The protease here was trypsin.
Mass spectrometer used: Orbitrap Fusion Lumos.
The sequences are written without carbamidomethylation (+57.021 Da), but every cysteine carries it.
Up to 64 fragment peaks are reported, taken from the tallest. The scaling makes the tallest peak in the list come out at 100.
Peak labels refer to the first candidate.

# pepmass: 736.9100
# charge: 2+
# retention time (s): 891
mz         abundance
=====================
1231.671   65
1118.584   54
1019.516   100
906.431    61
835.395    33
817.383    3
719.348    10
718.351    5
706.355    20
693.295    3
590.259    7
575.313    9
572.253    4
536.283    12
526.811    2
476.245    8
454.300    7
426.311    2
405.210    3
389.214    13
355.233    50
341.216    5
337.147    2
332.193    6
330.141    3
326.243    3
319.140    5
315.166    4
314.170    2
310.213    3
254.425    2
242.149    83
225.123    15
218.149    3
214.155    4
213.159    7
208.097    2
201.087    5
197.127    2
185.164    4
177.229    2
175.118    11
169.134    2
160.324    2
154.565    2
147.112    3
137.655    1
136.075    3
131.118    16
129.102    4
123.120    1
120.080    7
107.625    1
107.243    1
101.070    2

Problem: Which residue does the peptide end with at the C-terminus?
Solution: Arginine (R).

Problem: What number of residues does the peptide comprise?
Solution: It has 13 residues.

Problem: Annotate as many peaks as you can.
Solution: 101.070 = immonium Q, 175.118 = y1, 185.164 = int(LV-CO), 201.087 = int(AE), 213.159 = int(LV), 214.155 = a2, 225.123 = b2-NH3, 242.149 = b2, 314.170 = int(LAE), 326.243 = int(LVL), 341.216 = int(QLV), 355.233 = b3, 405.210 = y3, 454.300 = b4, 476.245 = y4, 575.313 = y5, 706.355 = y6, 817.383 = y7-H2O, 835.395 = y7, 906.431 = y8, 1019.516 = y9, 1118.584 = y10, 1231.671 = y11

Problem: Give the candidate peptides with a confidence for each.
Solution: LQLVLAEMVATER (confidence 0.99)

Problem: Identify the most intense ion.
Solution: The peak at m/z 1019.516 is assigned to y9, which represents the last 9 residues (LAEMVATER), charge 1+.

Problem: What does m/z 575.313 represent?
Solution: m/z 575.313 corresponds to y5, i.e. the last 5 residues (VATER), charge 1+.

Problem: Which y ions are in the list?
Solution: y1, y3, y4, y5, y6, y7, y8, y9, y10 and y11.

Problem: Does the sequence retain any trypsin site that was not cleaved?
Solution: None were missed.